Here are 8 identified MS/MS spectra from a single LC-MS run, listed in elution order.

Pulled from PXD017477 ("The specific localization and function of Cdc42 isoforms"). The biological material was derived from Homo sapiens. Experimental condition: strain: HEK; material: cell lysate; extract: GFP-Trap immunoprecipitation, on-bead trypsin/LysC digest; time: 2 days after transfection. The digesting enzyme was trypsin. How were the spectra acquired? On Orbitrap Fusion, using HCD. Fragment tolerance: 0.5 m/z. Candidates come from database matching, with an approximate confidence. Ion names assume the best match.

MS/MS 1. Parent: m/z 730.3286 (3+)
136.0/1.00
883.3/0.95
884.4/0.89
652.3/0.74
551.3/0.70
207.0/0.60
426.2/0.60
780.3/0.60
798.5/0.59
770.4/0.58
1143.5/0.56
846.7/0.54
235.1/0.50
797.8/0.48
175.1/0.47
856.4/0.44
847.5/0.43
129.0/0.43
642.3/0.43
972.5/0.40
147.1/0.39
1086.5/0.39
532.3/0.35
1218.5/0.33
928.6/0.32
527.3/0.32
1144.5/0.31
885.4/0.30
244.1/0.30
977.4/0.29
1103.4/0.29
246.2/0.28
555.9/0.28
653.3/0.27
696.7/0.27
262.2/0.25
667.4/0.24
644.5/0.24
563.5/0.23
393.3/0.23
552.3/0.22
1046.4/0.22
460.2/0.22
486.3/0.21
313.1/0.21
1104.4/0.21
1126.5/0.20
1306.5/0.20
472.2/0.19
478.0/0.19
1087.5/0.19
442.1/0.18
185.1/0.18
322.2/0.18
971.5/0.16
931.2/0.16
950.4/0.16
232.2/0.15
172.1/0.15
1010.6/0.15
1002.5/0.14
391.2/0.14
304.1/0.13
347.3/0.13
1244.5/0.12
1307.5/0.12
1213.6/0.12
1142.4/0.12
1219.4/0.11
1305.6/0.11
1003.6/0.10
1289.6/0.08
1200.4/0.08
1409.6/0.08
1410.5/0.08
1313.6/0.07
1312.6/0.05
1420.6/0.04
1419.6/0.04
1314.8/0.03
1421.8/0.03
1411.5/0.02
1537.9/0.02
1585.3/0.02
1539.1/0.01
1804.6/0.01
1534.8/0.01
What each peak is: imm. Y (136.0); y(8) (883.3); y(6) (652.3); y(5) (551.3); b(4) (426.2); y(7) (780.3); b(7) (770.4); b(11) (1143.5); y(1) (175.1); a(8) (856.4); a(1) (129.0); b(6) (642.3); b(10) (1086.5); y(11) (1218.5); b(5) (527.3); b(11) isotope (1144.5); y(2)-H2O (244.1); y(10) (1103.4); b(13)-NH3 2+ or b(13)-H2O 2+ (696.7); y(2) (262.2); y(3) (393.3); y(9) (1046.4); b(9) 2+ (486.3); y(10) isotope (1104.4); b(11)-NH3 (1126.5); b(12) (1306.5); b(10) isotope (1087.5); y(8) 2+ (442.1); b(9) (971.5); b(12) isotope (1307.5); y(11) isotope (1219.4); y(12) (1305.6); b(12)-NH3 (1289.6); y(11)-H2O (1200.4); b(13) (1409.6); b(13) isotope (1410.5); y(13) isotope (1420.6); y(13) (1419.6)
Possible peptides:
1. RGVITDQNSDGYCQTGTMSR - 90%
Measured neutral mass: 2187.964 Da

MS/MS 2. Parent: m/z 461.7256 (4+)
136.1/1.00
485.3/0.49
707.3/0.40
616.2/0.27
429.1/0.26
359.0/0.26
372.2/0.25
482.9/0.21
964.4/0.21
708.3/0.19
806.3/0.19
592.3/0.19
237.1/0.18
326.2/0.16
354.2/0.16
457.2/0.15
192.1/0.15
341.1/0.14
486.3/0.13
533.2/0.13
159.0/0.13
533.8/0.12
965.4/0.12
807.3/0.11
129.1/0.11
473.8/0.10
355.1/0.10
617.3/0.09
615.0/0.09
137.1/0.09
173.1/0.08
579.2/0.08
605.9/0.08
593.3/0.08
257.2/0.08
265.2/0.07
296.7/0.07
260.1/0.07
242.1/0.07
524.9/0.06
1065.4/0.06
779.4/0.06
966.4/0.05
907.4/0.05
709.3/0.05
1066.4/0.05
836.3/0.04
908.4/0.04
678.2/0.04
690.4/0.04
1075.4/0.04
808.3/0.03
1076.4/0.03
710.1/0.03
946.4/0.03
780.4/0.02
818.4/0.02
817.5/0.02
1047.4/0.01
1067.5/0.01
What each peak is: imm. Y (136.1); b(5) (485.3); y(5) (707.3); b(6) (616.2); b(4) (372.2); y(8) 2+ (482.9); y(8) (964.4); y(5) isotope (708.3); y(6) (806.3); y(4) (592.3); b(4)-H2O or y(5) 2+ (354.2); b(5) isotope (486.3); y(9) 2+ (533.2); imm. W (159.0); y(8) isotope (965.4); y(6) isotope (807.3); b(3) 2+ or y(1)-H2O (129.1); y(8)-H2O 2+ (473.8); b(6) isotope (617.3); y(10) 2+ (615.0); y(10)-H2O 2+ (605.9); y(4) isotope (593.3); b(3) (257.2); y(4) 2+ (296.7); y(9) (1065.4); b(7) (779.4); y(7) (907.4); y(9) isotope (1066.4); b(13) 2+ (678.2); y(5)-NH3 (690.4); y(8)-H2O (946.4); b(7) isotope (780.4); y(9)-H2O (1047.4)
Possible peptides:
1. KGADIMYTGTVDCWRK - 90%
Measured neutral mass: 1842.873 Da

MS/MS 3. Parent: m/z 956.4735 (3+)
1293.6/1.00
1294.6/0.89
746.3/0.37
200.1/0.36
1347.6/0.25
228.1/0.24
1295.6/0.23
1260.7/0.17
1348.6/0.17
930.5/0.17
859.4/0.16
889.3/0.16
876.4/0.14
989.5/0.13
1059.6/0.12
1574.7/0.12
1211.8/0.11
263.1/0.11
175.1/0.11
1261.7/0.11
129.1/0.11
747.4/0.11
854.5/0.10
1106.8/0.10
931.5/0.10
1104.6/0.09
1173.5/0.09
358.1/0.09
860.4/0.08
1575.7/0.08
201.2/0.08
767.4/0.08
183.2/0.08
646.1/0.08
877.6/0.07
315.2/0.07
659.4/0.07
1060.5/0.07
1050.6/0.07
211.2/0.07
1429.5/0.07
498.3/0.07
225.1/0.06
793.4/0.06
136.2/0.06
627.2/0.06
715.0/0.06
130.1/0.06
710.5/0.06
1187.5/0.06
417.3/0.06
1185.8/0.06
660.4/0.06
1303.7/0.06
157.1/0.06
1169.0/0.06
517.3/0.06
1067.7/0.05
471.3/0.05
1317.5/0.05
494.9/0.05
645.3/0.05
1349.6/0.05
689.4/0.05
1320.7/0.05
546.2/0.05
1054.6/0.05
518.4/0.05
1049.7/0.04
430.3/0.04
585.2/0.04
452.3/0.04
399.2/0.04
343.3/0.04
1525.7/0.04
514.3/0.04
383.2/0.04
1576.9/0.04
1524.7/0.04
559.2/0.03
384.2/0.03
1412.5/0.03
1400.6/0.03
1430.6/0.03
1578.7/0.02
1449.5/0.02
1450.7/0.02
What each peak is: b(4) 2+ (200.1); y(8)-NH3 (859.4); y(24) 3+ (889.3); y(8) (876.4); y(9) (989.5); a(2) (175.1); y(1)-H2O (129.1); b(20) 2+ (1104.6); y(3) (358.1); y(8)-NH3 isotope (860.4); y(8) isotope (877.6); b(5) (498.3); imm. Y (136.2); b(12) (1320.7); b(6) (585.2); b(4) (399.2); b(14) (1578.7)
Possible peptides:
1. SDPVVSYRETVSEESNVLCLSKSPNK - 90%
Measured neutral mass: 2866.399 Da

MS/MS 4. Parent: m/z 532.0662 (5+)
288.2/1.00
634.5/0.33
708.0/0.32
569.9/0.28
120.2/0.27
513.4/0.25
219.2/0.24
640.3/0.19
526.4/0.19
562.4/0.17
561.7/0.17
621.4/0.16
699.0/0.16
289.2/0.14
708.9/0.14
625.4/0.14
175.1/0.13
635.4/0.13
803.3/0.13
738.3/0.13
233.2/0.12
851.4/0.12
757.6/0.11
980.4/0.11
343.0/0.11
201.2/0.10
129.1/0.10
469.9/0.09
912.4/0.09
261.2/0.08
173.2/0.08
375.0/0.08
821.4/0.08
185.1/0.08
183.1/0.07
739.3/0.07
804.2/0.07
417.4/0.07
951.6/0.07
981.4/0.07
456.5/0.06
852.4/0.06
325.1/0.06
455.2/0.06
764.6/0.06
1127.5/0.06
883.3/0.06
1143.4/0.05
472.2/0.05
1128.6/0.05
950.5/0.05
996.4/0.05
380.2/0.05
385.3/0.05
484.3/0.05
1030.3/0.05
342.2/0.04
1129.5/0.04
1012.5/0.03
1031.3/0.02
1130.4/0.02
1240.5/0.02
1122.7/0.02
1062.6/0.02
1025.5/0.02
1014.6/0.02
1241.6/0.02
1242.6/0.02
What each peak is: y(2) (288.2); y(10) 2+ (634.5); y(11) 2+ (708.0); y(9) 2+ (569.9); imm. F (120.2); y(8) 2+ (513.4); a(2) (219.2); y(11)-H2O 2+ (699.0); y(10)-H2O 2+ (625.4); y(1) (175.1); b(6)-H2O (738.3); y(7) 2+ (469.9); y(12) 2+ (764.6); b(18) 2+ (1127.5); b(8)-H2O (996.4); y(3)-H2O (385.3); y(8) (1025.5); b(8) (1014.6); b(10) (1242.6)
Possible peptides:
1. VFDEHKEEDLFELSHRLEDIR - 99%
Mods: none; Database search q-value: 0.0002; Measured neutral mass: 2655.295 Da

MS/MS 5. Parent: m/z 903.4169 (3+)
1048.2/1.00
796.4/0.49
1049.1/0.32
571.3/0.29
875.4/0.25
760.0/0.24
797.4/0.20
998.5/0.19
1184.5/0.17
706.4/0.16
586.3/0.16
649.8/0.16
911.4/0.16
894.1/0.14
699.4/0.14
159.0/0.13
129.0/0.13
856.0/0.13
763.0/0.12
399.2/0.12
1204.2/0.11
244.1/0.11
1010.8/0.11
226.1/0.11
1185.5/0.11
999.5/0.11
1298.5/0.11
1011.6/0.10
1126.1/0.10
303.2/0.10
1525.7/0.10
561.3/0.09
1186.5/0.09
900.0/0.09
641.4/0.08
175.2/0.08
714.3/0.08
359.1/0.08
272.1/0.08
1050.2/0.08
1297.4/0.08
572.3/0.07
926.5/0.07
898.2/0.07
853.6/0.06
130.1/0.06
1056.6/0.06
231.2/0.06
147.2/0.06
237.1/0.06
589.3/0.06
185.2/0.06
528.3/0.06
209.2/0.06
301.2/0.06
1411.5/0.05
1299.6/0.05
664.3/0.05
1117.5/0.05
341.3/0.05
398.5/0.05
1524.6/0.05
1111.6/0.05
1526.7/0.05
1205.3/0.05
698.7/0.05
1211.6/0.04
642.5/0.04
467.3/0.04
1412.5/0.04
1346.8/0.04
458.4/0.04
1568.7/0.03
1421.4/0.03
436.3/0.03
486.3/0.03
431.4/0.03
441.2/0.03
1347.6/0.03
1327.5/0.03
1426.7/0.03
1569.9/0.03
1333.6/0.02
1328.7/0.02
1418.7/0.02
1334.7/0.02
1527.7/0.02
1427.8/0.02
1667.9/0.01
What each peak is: y(7) (796.4); y(5) (571.3); y(7) isotope (797.4); y(9) (998.5); y(10) (1184.5); b(12) 2+ (649.8); y(8) (911.4); y(6) (699.4); imm. W (159.0); b(15) 2+ (856.0); b(14) 2+ (763.0); b(3) (399.2); y(10) isotope (1185.5); y(9) isotope (999.5); b(12) (1298.5); y(13) (1525.7); y(1) (175.2); y(5) isotope (572.3); b(13) (1411.5); b(12) isotope (1299.6); b(14) (1524.6); y(13) isotope (1526.7); b(13) isotope (1412.5)
Possible peptides:
1. NRQPPDSGPMCDLLWSDPQPQNGR - 90%
Measured neutral mass: 2707.229 Da

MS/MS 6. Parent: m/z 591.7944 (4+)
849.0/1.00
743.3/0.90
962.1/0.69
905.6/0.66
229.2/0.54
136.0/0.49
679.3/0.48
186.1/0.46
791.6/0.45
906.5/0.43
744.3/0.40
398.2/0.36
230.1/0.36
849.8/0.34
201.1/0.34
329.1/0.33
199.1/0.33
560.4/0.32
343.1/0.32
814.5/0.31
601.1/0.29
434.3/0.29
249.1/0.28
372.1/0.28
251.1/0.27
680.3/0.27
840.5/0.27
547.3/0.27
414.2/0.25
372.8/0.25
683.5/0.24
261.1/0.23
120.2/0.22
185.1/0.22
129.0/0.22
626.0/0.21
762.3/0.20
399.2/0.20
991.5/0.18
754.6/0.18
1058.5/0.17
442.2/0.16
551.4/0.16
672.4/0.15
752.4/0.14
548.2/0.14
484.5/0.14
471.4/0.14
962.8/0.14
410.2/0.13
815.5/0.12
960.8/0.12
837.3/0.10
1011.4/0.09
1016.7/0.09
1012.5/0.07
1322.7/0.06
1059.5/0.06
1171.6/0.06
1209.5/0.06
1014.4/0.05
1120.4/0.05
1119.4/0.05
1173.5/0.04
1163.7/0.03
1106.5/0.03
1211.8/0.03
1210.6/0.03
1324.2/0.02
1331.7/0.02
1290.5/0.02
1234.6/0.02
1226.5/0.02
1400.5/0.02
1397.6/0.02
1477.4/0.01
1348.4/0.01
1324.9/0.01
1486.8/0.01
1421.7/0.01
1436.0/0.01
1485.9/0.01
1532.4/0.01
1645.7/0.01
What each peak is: y(15) 2+ (849.0); y(17) 2+ (962.1); y(16) 2+ (905.6); b(2) (229.2); imm. Y (136.0); y(14) 2+ (791.6); a(2) (201.1); b(3) (343.1); y(5) (601.1); a(4) (414.2); y(12) 2+ (683.5); y(1)-H2O (129.0); y(9) (1058.5); b(4) (442.2); y(18) 2+ (1011.4); y(9) isotope (1059.5); y(10) (1171.6)
Possible peptides:
1. LDNVLLDSEGHIKLTDYGMCK - 90%
Measured neutral mass: 2363.148 Da

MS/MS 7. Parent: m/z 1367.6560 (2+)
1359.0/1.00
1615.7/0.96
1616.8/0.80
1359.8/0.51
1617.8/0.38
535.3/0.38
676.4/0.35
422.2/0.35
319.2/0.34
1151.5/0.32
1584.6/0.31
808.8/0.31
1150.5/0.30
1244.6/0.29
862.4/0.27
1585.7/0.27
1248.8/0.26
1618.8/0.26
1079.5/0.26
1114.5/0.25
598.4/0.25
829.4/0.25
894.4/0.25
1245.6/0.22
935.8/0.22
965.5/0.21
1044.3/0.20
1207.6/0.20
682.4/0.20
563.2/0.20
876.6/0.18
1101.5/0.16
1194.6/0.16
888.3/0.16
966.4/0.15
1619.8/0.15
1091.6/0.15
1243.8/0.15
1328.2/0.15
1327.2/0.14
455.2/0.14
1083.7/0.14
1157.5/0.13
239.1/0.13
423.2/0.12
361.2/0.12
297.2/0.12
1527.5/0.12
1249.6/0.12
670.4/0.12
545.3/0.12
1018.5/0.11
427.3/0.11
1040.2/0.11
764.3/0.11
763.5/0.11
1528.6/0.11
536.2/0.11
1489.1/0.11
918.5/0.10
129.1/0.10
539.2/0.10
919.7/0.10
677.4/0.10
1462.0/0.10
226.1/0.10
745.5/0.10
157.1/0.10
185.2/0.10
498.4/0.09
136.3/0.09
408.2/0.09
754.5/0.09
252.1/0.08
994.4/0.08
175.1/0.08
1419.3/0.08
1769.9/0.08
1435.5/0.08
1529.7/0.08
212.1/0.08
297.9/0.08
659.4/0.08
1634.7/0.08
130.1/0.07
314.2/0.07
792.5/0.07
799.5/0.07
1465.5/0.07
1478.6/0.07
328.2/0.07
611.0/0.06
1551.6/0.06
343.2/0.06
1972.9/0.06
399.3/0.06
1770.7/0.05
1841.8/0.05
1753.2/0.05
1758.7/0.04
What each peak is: parent-H2O 2+ (1359.0); b(17)-H2O (1615.7); b(17)-H2O isotope (1616.8); y(5) (535.3); b(7) (676.4); y(4) (422.2); y(3) (319.2); y(15) (1584.6); b(12) (1150.5); y(15) isotope (1585.7); y(25) 2+ (1248.8); b(11) (1079.5); y(7) (829.4); b(9) (894.4); b(10) (965.5); b(13) (1207.6); y(6) (682.4); b(6) (563.2); y(10) (1101.5); b(10) isotope (966.4); b(2) (239.1); y(4) isotope (423.2); b(6)-H2O (545.3); y(14) 2+ (764.3); b(8) (763.5); y(5) isotope (536.2); y(1)-H2O (129.1); b(7) isotope (677.4); b(8)-H2O (745.5); y(17) (1769.9); b(7)-NH3 (659.4); y(17) isotope (1770.7)
Possible peptides:
1. HTGPGILSMANAGPNTNGSQFFICTAK - 90%
Measured neutral mass: 2733.297 Da

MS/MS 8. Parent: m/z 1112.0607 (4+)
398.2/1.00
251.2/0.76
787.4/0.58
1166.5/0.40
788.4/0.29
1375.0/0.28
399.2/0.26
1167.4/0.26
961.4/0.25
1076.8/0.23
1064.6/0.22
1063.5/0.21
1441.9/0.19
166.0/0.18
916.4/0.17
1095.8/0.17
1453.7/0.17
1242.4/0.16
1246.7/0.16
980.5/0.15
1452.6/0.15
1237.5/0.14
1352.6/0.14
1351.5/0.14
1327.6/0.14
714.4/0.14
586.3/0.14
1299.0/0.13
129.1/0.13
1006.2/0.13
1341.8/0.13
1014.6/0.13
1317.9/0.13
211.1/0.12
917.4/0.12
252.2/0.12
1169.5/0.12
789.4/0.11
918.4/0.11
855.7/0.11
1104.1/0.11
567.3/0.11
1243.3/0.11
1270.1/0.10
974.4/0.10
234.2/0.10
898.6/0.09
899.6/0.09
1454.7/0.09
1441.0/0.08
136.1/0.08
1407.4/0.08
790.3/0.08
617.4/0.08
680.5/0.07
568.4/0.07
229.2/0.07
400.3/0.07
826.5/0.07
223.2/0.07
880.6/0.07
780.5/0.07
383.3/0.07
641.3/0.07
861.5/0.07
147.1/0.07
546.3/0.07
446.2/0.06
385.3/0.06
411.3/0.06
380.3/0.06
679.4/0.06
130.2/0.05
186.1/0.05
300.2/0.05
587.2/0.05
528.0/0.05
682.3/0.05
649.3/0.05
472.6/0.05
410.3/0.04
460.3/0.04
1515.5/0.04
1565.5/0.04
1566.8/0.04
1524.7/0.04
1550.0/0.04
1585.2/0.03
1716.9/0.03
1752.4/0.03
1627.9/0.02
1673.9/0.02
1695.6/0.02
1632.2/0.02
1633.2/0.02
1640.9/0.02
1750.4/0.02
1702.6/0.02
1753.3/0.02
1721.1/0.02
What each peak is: b(3) (398.2); b(2) (251.2); y(7) (787.4); y(10) (1166.5); y(7) isotope (788.4); b(3) isotope (399.2); y(10) isotope (1167.4); y(9) (1063.5); y(8) (916.4); y(13) (1452.6); y(11) (1237.5); y(12) isotope (1352.6); y(12) (1351.5); y(1)-H2O (129.1); b(9) (1014.6); y(36) 3+ (1317.9); y(8) isotope (917.4); y(20) 2+ (1104.1); b(26) 2+ (1441.0); imm. Y (136.1); y(2)-NH3 (229.2); a(2) (223.2); b(7) (780.5); y(1) (147.1); b(6) (679.4)
Possible peptides:
1. IHFPLATYAPVISAEKAYHEQLTVAEITNACFEPANQMVK - 90%
Measured neutral mass: 4444.214 Da